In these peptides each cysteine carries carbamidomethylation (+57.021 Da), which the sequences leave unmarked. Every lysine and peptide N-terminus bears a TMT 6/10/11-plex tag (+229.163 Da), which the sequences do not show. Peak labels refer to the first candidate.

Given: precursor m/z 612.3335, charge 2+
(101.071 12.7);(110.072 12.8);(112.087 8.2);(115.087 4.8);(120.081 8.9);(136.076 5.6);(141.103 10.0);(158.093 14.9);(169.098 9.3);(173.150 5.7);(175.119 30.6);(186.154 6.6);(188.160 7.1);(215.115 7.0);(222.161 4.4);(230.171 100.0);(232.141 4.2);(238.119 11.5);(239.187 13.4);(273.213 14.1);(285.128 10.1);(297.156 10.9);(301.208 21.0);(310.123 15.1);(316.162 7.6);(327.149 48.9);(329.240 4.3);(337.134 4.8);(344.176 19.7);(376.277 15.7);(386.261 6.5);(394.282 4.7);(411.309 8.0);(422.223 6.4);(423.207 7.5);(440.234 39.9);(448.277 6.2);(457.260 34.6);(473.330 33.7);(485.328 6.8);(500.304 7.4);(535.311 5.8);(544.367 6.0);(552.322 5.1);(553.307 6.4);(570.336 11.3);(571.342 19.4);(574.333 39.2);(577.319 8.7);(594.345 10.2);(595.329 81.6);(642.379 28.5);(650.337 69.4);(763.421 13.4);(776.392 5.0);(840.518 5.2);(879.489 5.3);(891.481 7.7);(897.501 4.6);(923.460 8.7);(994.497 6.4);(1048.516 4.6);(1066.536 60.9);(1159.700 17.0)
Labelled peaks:
immonium Q	101.071
immonium R-NH3	112.087
immonium F	120.081
y1-NH3	158.093
y1	175.119
y2-NH3	215.115
intact tag	230.171
y2	232.141
a1	273.213
b1	301.208
y3-NH3	316.162
b2	448.277
b3	535.311
y5	574.333
b4	650.337
b5	763.421
y7	776.392
b6	891.481
y8	923.460
Assignment: AFSDIQTGR
Match confidence: 0.99
Also possible: nothing close
Formula: C50[13C]4H87N14[15N]O17
Monoisotopic mass: 1222.6509 Da
Error: +1.3 ppm
Matched intensity: 37%
Bond coverage: 8 of 8
Taxon: Homo sapiens

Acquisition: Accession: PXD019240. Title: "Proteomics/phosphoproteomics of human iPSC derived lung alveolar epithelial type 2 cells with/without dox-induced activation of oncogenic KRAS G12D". The origin of the sample is Homo sapiens. Conditions of this sample: strain: iPSC line with NKX2-1 GFP and SFTPC tdTomato reporters; material: iPSC-derived alveolar epithelial type 2 cells; genotype: doxycycline-inducible KRAS G12D in AAVS1; extract: whole proteome; tmt mix: doxycycline vs vehicle. Protein digestion was performed with trypsin. Instrument | Q Exactive HF-X. Multiply charged fragments may be listed at their singly charged m/z, since the data were charge-deconvoluted.